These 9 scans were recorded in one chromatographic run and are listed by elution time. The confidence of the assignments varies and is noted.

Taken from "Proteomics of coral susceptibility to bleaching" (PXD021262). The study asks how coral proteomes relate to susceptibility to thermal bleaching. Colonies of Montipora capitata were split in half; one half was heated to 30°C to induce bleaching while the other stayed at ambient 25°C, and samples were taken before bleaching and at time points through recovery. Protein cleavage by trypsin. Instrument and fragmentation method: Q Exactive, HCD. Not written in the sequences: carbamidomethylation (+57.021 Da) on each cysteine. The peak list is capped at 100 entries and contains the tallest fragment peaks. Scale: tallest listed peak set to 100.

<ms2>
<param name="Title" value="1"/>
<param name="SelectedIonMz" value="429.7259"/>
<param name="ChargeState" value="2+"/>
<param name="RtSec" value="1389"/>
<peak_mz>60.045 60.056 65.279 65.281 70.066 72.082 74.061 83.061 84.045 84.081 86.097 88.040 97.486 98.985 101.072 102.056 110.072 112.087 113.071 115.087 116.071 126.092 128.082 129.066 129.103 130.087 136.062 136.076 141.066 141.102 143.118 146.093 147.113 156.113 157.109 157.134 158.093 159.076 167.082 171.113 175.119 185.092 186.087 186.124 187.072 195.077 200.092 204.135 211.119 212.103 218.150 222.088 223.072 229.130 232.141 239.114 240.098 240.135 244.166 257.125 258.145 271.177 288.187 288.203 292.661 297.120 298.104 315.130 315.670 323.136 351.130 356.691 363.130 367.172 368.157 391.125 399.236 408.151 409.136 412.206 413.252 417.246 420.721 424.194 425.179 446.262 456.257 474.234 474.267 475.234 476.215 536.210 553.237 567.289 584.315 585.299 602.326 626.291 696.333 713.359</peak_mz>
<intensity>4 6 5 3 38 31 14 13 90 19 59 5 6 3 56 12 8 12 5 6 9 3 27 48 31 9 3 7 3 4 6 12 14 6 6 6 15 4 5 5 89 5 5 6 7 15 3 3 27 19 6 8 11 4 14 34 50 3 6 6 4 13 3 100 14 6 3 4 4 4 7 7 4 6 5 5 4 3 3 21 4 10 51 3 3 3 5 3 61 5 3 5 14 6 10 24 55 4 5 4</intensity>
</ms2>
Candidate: QQQGEIR [firm]
Explained intensity: 59%
Bonds covered: 5 of 6
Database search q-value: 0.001
Observed mass: 857.437 Da
Stretches of unproven order: none
Fragment matches: [(84.045, "imm. E-H2O"), (86.097, "imm. L/I"), (101.072, "a1"), (102.056, "imm. E"), (112.087, "imm. R-NH3"), (157.109, "y1-H2O"), (158.093, "y1-NH3"), (159.076, "int GE-CO"), (175.119, "y1"), (186.087, "int QG"), (187.072, "int GE"), (229.130, "a2"), (239.114, "b2-H2O"), (240.098, "b2-NH3"), (257.125, "b2"), (271.177, "y2-NH3"), (288.203, "y2"), (292.661, "y5-H2O++"), (297.120, "int QGE-H2O"), (315.130, "int QGE"), (356.691, "y6-H2O++"), (367.172, "b3-H2O"), (368.157, "b3-NH3"), (399.236, "y3-H2O"), (417.246, "y3"), (420.721, "prec-H2O++"), (424.194, "b4-H2O"), (425.179, "b4-NH3"), (456.257, "y4-H2O"), (474.267, "y4"), (553.237, "b5-H2O"), (584.315, "y5-H2O"), (585.299, "y5-NH3"), (602.326, "y5"), (713.359, "y6-NH3")]

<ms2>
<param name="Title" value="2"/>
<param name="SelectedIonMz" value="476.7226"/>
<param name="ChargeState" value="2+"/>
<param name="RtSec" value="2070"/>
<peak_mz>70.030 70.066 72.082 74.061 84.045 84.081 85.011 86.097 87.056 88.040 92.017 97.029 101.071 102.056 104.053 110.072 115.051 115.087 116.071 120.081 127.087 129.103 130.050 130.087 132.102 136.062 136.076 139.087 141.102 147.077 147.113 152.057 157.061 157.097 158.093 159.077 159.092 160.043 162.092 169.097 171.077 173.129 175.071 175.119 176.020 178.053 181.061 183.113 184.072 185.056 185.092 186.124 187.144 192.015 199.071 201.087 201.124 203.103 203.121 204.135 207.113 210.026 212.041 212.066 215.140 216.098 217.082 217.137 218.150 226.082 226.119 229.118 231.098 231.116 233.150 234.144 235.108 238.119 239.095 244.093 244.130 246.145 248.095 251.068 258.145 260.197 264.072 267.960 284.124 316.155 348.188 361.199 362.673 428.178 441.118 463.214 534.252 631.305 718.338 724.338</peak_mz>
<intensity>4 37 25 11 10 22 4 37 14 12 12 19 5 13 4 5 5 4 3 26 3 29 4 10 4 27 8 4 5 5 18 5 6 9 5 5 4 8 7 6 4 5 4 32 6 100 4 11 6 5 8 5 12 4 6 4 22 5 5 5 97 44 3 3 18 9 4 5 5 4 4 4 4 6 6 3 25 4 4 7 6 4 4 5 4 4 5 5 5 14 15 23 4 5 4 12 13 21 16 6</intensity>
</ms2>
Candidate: SFSPADGSGK [firm]
Explained intensity: 35%
Bonds covered: 7 of 9
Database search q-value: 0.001
Observed mass: 951.431 Da
Stretches of unproven order: S1-F2, G7-S8
Fragment matches: [(70.066, "imm. P"), (84.081, "imm. K-NH3"), (88.040, "imm. D"), (120.081, "imm. F"), (129.103, "y1-H2O"), (130.087, "y1-NH3"), (147.113, "y1"), (186.124, "y2-H2O"), (204.135, "y2"), (207.113, "a2"), (235.108, "b2"), (244.093, "int ADG"), (284.124, "int PAD"), (316.155, "y7++"), (348.188, "y4"), (428.178, "int PADGS"), (463.214, "y5"), (534.252, "y6"), (631.305, "y7"), (718.338, "y8")]

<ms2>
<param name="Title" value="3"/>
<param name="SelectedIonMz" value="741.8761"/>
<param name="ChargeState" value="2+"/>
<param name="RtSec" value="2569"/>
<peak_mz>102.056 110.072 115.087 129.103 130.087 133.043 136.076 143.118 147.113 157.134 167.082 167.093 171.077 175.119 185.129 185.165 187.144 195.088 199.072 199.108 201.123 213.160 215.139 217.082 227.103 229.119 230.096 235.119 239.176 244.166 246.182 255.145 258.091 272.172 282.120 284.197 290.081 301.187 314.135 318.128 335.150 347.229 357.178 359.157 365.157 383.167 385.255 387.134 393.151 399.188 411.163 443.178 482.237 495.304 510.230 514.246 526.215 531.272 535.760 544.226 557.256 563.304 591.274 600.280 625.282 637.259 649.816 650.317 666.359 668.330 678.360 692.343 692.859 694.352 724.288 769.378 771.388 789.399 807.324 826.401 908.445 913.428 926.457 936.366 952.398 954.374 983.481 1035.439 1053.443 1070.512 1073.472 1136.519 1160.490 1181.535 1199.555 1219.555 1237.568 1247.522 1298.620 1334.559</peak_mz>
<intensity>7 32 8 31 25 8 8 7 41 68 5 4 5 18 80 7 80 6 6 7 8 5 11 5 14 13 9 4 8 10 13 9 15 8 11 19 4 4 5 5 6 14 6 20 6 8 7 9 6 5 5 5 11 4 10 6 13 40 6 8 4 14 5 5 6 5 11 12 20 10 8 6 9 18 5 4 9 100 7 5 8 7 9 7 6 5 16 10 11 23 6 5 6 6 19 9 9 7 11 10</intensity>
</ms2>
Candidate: not identified
Observed mass: 1481.738 Da

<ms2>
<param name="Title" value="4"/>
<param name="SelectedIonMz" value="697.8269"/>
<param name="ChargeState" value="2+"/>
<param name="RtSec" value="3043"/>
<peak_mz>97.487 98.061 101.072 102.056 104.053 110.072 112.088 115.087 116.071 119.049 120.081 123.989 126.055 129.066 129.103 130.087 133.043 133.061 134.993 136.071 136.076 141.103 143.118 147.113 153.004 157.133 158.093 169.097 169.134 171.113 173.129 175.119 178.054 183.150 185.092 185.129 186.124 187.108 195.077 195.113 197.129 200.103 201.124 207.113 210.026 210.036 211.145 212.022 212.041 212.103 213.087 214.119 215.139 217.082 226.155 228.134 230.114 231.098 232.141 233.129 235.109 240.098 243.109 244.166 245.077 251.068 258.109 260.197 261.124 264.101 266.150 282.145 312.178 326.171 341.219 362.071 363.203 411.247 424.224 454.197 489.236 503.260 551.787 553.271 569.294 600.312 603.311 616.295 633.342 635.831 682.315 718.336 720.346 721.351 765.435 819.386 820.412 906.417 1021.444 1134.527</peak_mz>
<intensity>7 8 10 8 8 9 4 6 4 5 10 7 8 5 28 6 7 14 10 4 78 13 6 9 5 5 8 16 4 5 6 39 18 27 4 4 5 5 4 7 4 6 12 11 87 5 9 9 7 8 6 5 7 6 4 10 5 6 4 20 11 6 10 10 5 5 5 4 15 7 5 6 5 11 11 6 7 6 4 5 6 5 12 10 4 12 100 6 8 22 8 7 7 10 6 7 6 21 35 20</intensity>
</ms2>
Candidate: YPLN[Deamidated]STDPTTER [firm]
Explained intensity: 34%
Bonds covered: 8 of 11
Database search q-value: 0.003
Observed mass: 1393.639 Da
Stretches of unproven order: P8-E11
Fragment matches: [(102.056, "imm. E"), (112.088, "imm. R-NH3"), (136.076, "imm. Y"), (158.093, "y1-NH3"), (175.119, "y1"), (233.129, "a2"), (261.124, "b2"), (326.171, "int PLN[Deamidated]"), (489.236, "b4"), (603.311, "y5"), (616.295, "y11++"), (718.336, "y6"), (819.386, "y7"), (906.417, "y8"), (1021.444, "y9"), (1134.527, "y10")]

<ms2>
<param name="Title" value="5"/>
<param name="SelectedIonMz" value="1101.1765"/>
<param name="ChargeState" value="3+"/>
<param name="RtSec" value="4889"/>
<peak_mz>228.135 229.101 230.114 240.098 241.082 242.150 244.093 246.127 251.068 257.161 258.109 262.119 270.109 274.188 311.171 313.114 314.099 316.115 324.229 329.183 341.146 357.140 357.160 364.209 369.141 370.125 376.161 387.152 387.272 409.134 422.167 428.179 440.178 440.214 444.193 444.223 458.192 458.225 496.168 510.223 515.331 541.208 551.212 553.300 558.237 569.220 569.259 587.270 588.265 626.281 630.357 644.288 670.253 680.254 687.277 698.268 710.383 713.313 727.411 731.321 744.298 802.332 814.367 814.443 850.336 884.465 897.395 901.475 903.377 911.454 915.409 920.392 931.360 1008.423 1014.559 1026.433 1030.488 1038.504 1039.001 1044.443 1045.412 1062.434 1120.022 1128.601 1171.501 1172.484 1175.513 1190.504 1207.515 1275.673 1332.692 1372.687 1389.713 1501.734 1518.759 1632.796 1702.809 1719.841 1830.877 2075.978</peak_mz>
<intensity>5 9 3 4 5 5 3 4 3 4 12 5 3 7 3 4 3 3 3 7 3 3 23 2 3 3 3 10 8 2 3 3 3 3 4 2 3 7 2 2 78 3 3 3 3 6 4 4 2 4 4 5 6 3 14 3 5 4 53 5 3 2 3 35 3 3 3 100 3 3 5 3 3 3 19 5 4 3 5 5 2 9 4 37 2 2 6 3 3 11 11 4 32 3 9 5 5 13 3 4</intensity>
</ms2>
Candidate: SLQEEGSVTEYPMQSNEGGFNISSPDGALVR with an M+3 precursor [good]; else SLQEEGSVTEYPMQ[Deamidated]SNEGGFNISSPDGALVR with an M+2 precursor [speculative]
The 1 Da shift has two readings: isotope or deamidation.
Explained intensity: 81%
Bonds covered: 22 of 30
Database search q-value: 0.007
Observed mass: 3300.508 Da (M+3 peak)
Stretches of unproven order: S1-Q3, V8-E10, P12-Q14, G27-A28, V30-R31
Fragment matches (first sequence): [(228.135, "int NI"), (229.101, "int PM"), (230.114, "int QE-CO"), (240.098, "int QE-H2O"), (242.150, "int LQ"), (244.093, "int NE"), (257.161, "y2-NH3"), (258.109, "int QE"), (262.119, "int FN"), (270.109, "int PDG"), (274.188, "y2"), (311.171, "b3-H2O"), (316.115, "int EEG"), (329.183, "b3"), (341.146, "int PDGA"), (357.140, "int SPDG"), (357.160, "int PMQ"), (364.209, "y7++"), (369.141, "int QEE-H2O"), (376.161, "int GGFN"), (387.152, "int QEE"), (387.272, "y3"), (440.214, "b4-H2O"), (444.193, "int PMQS"), (458.225, "b4"), (515.331, "y5"), (553.300, "int PDGALV"), (558.237, "int PMQSN"), (569.259, "b5-H2O"), (587.270, "b5"), (626.281, "b6-H2O"), (630.357, "y6"), (644.288, "b6"), (687.277, "int PMQSNE"), (710.383, "y7-NH3"), (713.313, "b7-H2O"), (727.411, "y7"), (731.321, "b7"), (814.443, "y8"), (901.475, "y9"), (1014.559, "y10"), (1038.504, "y20++"), (1039.001, "y20++ M+1"), (1120.022, "y21++"), (1128.601, "y11"), (1275.673, "y12"), (1332.692, "y13"), (1372.687, "y14-NH3"), (1389.713, "y14"), (1501.734, "y15-NH3"), (1518.759, "y15"), (1632.796, "y16"), (1702.809, "y17-NH3"), (1719.841, "y17"), (1830.877, "y18-NH3"), (2075.978, "y20")]

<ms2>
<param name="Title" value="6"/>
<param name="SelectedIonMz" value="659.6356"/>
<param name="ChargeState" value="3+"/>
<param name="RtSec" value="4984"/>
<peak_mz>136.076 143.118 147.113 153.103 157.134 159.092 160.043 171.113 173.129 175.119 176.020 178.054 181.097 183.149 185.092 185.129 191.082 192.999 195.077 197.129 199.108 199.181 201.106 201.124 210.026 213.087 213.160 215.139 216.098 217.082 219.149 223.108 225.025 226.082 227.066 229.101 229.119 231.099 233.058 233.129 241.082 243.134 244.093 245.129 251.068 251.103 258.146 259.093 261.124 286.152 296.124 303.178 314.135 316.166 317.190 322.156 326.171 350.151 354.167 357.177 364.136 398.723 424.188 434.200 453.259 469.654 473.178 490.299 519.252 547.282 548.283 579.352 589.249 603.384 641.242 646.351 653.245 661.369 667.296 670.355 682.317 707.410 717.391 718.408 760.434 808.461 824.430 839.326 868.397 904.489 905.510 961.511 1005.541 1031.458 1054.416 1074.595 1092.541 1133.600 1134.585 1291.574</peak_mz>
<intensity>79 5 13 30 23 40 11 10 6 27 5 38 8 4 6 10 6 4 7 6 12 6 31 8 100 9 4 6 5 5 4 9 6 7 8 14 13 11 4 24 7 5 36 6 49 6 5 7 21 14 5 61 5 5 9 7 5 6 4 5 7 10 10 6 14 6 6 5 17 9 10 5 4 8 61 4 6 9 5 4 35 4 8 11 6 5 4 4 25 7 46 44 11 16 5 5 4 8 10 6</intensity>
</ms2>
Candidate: EEIDPTPYYWYTDQR with an M+1 precursor [good]
Explained intensity: 28%
Bonds covered: 8 of 14
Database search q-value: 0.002
Observed mass: 1975.885 Da (M+1 peak)
Stretches of unproven order: I3-T6, P7-Y8, T12-D13
Fragment matches: [(136.076, "imm. Y"), (159.092, "imm. W"), (175.119, "y1"), (231.099, "a2"), (241.082, "b2-H2O"), (259.093, "b2"), (286.152, "y2-NH3"), (296.124, "int DPT-H2O"), (303.178, "y2"), (314.135, "int DPT"), (326.171, "int IDP"), (354.167, "b3-H2O"), (424.188, "int PYY"), (519.252, "y4"), (589.249, "y8-NH3++"), (667.296, "b6-H2O"), (682.317, "y5"), (868.397, "y6"), (1031.458, "y7"), (1291.574, "y9")]

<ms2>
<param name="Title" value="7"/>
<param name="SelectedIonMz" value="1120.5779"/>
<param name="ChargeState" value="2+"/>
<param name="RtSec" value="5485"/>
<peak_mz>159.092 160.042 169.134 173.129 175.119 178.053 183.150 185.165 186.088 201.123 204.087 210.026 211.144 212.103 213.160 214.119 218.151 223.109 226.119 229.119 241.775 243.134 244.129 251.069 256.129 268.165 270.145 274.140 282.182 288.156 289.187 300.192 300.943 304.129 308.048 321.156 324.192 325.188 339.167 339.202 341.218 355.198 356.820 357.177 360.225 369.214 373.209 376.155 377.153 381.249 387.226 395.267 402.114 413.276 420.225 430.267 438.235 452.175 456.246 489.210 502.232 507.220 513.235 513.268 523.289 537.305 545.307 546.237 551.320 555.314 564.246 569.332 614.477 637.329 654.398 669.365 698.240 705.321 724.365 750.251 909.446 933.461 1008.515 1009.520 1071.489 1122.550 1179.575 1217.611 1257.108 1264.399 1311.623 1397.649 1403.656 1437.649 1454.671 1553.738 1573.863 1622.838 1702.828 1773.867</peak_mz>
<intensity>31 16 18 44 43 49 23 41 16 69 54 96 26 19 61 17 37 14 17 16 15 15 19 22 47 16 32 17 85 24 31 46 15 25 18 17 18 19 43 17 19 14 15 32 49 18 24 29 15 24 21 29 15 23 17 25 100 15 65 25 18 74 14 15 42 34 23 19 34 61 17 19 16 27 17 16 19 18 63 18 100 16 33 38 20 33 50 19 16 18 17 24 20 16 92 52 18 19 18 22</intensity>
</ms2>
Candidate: VISISSVVGSMGNVGQSNYAAAK with an M+1 precursor [firm]
Explained intensity: 42%
Bonds covered: 16 of 22
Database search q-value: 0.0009
Observed mass: 2239.141 Da (M+1 peak)
Stretches of unproven order: V1-I2, S5-V7, S10-M11, G15-Q16, A22-K23
Fragment matches: [(185.165, "a2"), (201.123, "y2-NH3"), (213.160, "b2"), (214.119, "int AAA"), (218.151, "y2"), (226.119, "int VGS-H2O"), (244.129, "int VGS"), (256.129, "int SSV-H2O"), (270.145, "int SIS-H2O"), (274.140, "int SSV"), (282.182, "b3-H2O"), (288.156, "int SIS"), (289.187, "y3"), (300.192, "b3"), (360.225, "y4"), (373.209, "int SSVV"), (387.226, "int ISSV"), (395.267, "b4-H2O"), (413.276, "b4"), (523.289, "y5"), (569.332, "b6-H2O"), (637.329, "y6"), (724.365, "y7"), (909.446, "y9"), (1008.515, "y10"), (1009.520, "y10 M+1"), (1122.550, "y11"), (1179.575, "y12"), (1397.649, "y14"), (1437.649, "y15-NH3"), (1454.671, "y15"), (1553.738, "y16")]

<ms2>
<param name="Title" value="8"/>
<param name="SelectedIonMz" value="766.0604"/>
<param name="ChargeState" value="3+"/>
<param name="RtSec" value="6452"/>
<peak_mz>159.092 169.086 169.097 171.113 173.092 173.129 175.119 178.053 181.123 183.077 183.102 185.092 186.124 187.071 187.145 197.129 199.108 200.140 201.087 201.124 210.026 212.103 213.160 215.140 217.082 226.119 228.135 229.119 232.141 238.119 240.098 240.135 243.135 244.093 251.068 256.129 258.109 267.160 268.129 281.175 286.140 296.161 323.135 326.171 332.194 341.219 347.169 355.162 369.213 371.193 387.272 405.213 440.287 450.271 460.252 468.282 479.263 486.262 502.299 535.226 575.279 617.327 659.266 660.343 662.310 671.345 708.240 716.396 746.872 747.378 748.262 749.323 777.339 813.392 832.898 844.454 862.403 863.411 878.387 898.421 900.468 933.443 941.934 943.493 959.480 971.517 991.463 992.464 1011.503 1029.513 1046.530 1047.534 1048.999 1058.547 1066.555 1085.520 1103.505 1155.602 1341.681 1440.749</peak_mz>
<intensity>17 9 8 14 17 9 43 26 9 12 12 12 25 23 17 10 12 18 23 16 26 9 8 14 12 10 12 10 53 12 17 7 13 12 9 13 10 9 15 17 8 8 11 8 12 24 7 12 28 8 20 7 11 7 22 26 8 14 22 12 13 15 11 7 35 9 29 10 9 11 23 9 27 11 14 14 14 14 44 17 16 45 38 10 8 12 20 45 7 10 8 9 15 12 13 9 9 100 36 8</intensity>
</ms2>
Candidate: GGGESVPTGLVWPSPEAEEKLR with an M+1 precursor [good]
Explained intensity: 16%
Bonds covered: 6 of 21
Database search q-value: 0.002
Observed mass: 2295.159 Da (M+1 peak)
Stretches of unproven order: G1-L10, P15-L21
Fragment matches: [(159.092, "imm. W"), (175.119, "y1"), (200.140, "y3-NH3++"), (486.262, "y8++"), (671.345, "y11++"), (971.517, "y8"), (1058.547, "y9"), (1155.602, "y10"), (1341.681, "y11"), (1440.749, "y12")]

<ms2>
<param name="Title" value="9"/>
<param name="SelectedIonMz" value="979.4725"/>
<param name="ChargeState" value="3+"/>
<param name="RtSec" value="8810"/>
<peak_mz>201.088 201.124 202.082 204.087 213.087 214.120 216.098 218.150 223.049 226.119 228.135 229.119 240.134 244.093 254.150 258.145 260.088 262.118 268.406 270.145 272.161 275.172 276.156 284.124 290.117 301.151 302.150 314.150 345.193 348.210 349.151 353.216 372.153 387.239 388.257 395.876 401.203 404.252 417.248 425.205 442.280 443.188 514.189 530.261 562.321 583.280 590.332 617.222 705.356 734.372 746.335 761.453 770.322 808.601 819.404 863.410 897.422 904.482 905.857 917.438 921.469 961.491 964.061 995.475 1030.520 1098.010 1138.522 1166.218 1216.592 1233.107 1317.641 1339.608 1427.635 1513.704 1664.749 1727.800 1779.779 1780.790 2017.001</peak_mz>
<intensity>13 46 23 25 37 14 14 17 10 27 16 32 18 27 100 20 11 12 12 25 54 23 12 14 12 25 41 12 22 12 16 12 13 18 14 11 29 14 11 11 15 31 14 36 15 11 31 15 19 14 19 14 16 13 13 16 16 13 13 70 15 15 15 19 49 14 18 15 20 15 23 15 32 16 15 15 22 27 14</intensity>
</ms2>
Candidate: GITVN[Deamidated]SVAPGFIDTDMTADLPDDWKEK [tentative]; else GITVNSVAPGFIDTDMTADLPDDWKEK with an M+1 precursor [speculative]
The 1 Da shift has two readings: isotope or deamidation.
Observed mass: 2935.396 Da
Fragment matches (first sequence): [(226.119, "int APG"), (254.150, "b3-H2O"), (258.145, "y2-H2O"), (272.161, "b3"), (276.156, "y2"), (302.150, "int PGF"), (353.216, "b4-H2O"), (401.203, "int VN[Deamidated]SV"), (404.252, "y3"), (530.261, "int PGFID"), (590.332, "y4"), (705.356, "y5"), (917.438, "y7"), (1030.520, "y8"), (1216.592, "y10"), (1317.641, "y11"), (1664.749, "y14"), (1779.779, "y15"), (1780.790, "y15 M+1")]